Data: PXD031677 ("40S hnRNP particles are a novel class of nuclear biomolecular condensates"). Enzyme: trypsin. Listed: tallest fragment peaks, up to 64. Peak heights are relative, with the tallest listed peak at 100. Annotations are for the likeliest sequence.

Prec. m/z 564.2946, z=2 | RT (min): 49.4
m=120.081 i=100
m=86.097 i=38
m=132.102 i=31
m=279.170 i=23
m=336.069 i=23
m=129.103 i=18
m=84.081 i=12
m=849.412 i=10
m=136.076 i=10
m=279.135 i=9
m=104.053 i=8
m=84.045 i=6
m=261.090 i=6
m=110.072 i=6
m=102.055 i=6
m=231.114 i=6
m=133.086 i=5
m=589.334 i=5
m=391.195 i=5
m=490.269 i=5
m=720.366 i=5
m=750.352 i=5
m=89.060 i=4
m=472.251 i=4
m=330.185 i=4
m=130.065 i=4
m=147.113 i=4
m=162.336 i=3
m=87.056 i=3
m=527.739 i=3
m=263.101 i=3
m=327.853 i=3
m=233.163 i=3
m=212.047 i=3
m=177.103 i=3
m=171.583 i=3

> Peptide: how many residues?
Number of residues: 9.

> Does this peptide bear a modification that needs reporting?
No, there is none to report.

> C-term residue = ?
It is leucine or isoleucine (L/I).

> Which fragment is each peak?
[(84.05, "Imm-E-H2O"), (84.08, "Imm-K-NH3"), (86.10, "Imm-L/I"), (102.06, "Imm-E"), (104.05, "Imm-M"), (120.08, "Imm-F"), (132.10, "y1+"), (231.11, "internal VM"), (261.09, "internal ME"), (263.10, "b2+"), (279.17, "y2+"), (330.19, "internal VVM"), (391.20, "b3+"), (472.25, "b4-H2O+"), (490.27, "b4+"), (589.33, "b5+"), (720.37, "b6+"), (849.41, "b7+")]

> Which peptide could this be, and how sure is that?
1) FDKVVMEFL - 0.99

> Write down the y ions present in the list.
y1 and y2.